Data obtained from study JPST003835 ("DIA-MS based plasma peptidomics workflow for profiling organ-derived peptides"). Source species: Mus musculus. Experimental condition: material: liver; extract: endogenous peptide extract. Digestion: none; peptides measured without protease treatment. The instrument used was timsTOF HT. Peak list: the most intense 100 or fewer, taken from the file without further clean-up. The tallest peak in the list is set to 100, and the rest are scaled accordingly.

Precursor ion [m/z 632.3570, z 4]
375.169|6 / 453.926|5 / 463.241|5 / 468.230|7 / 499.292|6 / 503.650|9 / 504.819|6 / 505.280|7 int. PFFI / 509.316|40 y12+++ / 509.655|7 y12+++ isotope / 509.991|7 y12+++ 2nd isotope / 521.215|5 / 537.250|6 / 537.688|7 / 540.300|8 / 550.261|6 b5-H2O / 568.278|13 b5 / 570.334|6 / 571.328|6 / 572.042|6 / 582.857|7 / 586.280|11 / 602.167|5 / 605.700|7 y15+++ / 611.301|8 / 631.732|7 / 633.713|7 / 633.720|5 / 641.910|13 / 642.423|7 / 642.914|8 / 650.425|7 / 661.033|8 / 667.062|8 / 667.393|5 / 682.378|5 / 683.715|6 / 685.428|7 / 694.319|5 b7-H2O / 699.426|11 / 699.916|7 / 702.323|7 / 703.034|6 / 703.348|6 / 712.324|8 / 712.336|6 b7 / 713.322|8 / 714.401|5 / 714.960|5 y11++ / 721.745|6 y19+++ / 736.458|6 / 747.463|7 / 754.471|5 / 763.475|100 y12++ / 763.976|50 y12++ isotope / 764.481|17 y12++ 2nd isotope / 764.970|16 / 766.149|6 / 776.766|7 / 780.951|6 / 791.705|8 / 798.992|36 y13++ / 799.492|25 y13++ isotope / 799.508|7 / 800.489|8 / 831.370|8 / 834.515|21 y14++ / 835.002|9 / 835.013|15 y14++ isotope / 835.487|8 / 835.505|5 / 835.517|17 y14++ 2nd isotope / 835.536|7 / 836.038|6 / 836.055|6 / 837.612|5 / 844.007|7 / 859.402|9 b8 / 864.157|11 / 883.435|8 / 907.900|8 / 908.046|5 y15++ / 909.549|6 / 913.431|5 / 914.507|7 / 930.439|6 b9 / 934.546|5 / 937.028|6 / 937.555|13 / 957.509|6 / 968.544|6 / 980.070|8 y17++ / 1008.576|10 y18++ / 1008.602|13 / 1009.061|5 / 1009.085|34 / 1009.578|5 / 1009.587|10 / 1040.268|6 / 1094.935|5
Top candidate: TVYFGSGFAAPFFIVRHQLLKK [0.90]
Modifications: none
Monoisotopic mass: 2525.3947 Da
Precursor mass error: +1.6 ppm
Explained intensity: 43%
Bond coverage: 8 of 21
Protein match: Cytochrome c oxidase subunit 7C, mitochondrial (Cox7c, P17665)
Protein positions: 42-63
Species: Mus musculus
Stretches of unproven order: T1-Y3, S6-G7, F12-K22